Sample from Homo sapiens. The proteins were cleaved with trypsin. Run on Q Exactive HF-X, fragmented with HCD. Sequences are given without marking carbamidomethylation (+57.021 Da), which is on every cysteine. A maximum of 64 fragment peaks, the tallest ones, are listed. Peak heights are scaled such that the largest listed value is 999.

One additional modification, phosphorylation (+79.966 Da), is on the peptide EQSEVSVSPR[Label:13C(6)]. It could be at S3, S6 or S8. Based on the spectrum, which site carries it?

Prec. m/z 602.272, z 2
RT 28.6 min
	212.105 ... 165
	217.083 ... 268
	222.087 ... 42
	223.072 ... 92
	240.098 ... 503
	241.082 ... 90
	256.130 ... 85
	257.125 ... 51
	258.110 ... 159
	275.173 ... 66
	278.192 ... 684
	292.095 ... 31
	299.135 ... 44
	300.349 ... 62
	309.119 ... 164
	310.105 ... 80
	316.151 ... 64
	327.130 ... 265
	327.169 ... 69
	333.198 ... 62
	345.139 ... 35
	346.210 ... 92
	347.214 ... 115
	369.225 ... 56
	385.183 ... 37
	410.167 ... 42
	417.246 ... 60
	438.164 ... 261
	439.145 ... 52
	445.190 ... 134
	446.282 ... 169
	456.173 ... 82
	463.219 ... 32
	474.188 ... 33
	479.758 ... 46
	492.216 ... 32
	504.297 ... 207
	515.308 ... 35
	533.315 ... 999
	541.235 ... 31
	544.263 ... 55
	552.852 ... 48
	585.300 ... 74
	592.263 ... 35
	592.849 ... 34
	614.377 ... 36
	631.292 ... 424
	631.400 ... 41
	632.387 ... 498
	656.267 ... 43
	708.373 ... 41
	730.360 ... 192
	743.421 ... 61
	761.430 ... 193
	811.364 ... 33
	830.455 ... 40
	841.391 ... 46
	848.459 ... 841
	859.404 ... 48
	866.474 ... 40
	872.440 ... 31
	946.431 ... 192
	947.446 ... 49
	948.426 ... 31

Site = S8; peptide = EQSEVSVS[Phospho]PR[Label:13C(6)]. S8 accounts for y3 at 445.190 and y4 at 544.263, which S6 cannot do. The site that agrees with y3 at 445.190, y5 at 631.292 and y6 at 730.360 is S8 and not S3.

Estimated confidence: high, 99%
Fragment annotation:
533.315	y5-H3PO4
848.459	y8-H3PO4
278.192	y2
240.098	b2-H2O
632.387	y6-H3PO4
631.292	y5
217.083	int(SE)
327.130	b3-H2O
761.430	y7-H3PO4
730.360	y6
946.431	y8
446.282	y4-H3PO4
258.110	b2
445.190	y3
347.214	y3-H3PO4
241.082	b2-NH3
456.173	b4-H2O
316.151	y5^2+
544.263	y4
859.404	y7
841.391	y7-H2O
345.139	b3
474.188	b4